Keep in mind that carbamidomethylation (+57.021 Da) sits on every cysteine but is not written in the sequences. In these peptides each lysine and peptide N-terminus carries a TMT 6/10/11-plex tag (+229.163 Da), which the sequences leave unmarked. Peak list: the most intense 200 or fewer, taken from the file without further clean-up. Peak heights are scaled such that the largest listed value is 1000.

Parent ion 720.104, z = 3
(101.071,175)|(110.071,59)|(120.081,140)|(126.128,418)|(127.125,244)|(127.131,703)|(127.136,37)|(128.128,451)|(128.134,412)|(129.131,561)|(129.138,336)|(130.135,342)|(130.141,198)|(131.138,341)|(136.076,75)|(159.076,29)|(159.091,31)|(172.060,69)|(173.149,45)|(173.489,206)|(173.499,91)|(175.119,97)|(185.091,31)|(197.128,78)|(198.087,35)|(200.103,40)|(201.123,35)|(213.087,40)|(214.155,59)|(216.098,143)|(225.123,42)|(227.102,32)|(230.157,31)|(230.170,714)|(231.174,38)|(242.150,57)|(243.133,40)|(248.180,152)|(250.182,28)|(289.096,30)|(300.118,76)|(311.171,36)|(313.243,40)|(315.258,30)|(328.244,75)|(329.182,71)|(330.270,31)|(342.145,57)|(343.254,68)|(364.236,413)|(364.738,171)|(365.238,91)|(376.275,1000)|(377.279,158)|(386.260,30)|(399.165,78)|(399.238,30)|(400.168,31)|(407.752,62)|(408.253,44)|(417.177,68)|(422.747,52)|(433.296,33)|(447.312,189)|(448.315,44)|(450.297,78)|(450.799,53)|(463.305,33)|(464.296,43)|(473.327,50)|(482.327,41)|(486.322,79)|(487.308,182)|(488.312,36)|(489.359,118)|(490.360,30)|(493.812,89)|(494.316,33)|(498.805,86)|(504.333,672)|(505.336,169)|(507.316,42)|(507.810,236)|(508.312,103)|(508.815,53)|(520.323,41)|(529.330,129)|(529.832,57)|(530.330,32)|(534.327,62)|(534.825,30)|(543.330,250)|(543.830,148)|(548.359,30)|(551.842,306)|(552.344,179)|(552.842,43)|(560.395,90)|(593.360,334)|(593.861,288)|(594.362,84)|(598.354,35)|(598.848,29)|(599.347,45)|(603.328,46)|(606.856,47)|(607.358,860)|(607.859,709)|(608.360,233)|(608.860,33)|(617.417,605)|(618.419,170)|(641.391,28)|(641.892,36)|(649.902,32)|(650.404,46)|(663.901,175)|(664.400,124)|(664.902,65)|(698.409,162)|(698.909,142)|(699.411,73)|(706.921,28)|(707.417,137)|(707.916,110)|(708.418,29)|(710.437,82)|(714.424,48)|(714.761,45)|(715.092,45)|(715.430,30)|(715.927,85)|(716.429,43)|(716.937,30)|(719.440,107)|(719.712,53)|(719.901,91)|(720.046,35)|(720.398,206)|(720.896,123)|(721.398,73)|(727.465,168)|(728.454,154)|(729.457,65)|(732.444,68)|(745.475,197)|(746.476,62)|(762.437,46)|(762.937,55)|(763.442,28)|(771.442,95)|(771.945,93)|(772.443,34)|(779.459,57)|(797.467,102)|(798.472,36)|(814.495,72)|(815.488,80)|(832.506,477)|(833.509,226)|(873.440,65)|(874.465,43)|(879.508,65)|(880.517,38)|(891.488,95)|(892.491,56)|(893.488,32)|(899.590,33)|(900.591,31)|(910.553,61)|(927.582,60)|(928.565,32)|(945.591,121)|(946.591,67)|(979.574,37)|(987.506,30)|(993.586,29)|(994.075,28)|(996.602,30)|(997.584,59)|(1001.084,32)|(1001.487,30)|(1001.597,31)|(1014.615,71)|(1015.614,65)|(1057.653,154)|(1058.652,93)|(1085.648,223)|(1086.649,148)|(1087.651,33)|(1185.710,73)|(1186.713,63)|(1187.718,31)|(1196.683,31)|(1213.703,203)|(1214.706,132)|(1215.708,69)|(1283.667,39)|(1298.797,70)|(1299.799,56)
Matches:
1) IRIDSLSAQLSQLQK (very strong, 99%)
PTMs: only the fixed ones | Formula: C89[13C]8H170N24[15N]2O28 | Monoisotopic mass: 2157.2887 Da | Explained intensity: 74% | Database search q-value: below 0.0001 | Observed mass: 2157.290 Da | Order not fixed by the main ion series: I3-D4
Interpreted peaks: y1 at 376.275 | y2 at 504.333 | y3 at 617.417 | y4 at 745.475 | y5 at 832.506 | y6 at 945.591 | b1 at 343.254 | b2^2+ at 250.182 | b4 at 727.465 | b4^2+ at 364.236 | b5 at 814.495 | b5^2+ at 407.752 | b6 at 927.582 | b6^2+ at 464.296 | b7 at 1014.615 | b7^2+ at 507.810 | b8 at 1085.648 | b8^2+ at 543.330 | b9 at 1213.703 | b9^2+ at 607.358 | b10^2+ at 663.901 | b11^2+ at 707.417 | b12^2+ at 771.442 | y2-18 at 486.322 | y2-17 at 487.308 | y4-17 at 728.454 | y5-17 at 815.488 | y6-17 at 928.565 | b2-17 at 482.327 | b4-17 at 710.437 | b5-17 at 797.467 | b5-17^2+ at 399.238 | b6-17 at 910.553 | b7-18 at 996.602 | b7-17 at 997.584 | b7-18^2+ at 498.805 | b8-18^2+ at 534.327 | b9-17 at 1196.683 | b9-18^2+ at 598.354 | b9-17^2+ at 598.848 | b11-18^2+ at 698.409 | b12-18^2+ at 762.437 | b12-17^2+ at 762.937 | a1 at 315.258 | a6 at 899.590 | a8 at 1057.653 | a9 at 1185.710 | precursor-17^3+ at 714.424 | int. SA at 159.076 | int. SQ-18 at 198.087 | int. AQ at 200.103 | int. SL at 201.123 | int. QL-28 at 214.155 | int. SQ at 216.098 | int. QL at 242.150 | int. QLS-18 at 311.171 | int. QLS at 329.182 | Imm-Q at 101.071 | intact tag at 230.170 | reporter at 126.128 | reporter at 127.125 | reporter at 127.131 | reporter at 127.136 | reporter at 128.128 | reporter at 128.134 | reporter at 129.131 | reporter at 129.138 | reporter at 130.135 | reporter at 130.141 | reporter at 131.138 | intact tag M+1 at 231.174 | b4^2+ M+1 at 364.738 | b4^2+ M+2 at 365.238 | y1 M+1 at 377.279 | b5^2+ M+1 at 408.253 | y2-17 M+1 at 488.312 | y2 M+1 at 505.336 | b7^2+ M+1 at 508.312 | b7^2+ M+2 at 508.815 | b8-18^2+ M+1 at 534.825 | b8^2+ M+1 at 543.830 | b9^2+ M+1 at 607.859 | b9^2+ M+2 at 608.360 | b9^2+ M+3 at 608.860 | y3 M+1 at 618.419 | b10^2+ M+1 at 664.400 | b10^2+ M+2 at 664.902 | b11-18^2+ M+1 at 698.909 | b11-18^2+ M+2 at 699.411 | b11^2+ M+1 at 707.916 | b11^2+ M+2 at 708.418 | precursor-17^3+ M+1 at 714.761 | precursor-17^3+ M+2 at 715.092 | precursor-17^3+ M+3 at 715.430 | y4-17 M+1 at 729.457 | y4 M+1 at 746.476 | b12-17^2+ M+1 at 763.442 | b12^2+ M+1 at 771.945 | b12^2+ M+2 at 772.443 | b5-17 M+1 at 798.472 | y5 M+1 at 833.509 | a6 M+1 at 900.591 | y6 M+1 at 946.591 | b7 M+1 at 1015.614 | a8 M+1 at 1058.652 | b8 M+1 at 1086.649 | b8 M+2 at 1087.651 | a9 M+1 at 1186.713 | a9 M+2 at 1187.718 | b9 M+1 at 1214.706 | b9 M+2 at 1215.708

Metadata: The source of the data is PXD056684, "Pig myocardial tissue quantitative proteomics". The sample derives from Sus scrofa domesticus. Sample conditions: strain: Large White; material: myocardial tissue. Enzymatic digestion was performed using trypsin. MS instrument: Orbitrap Fusion | fragmentation: HCD.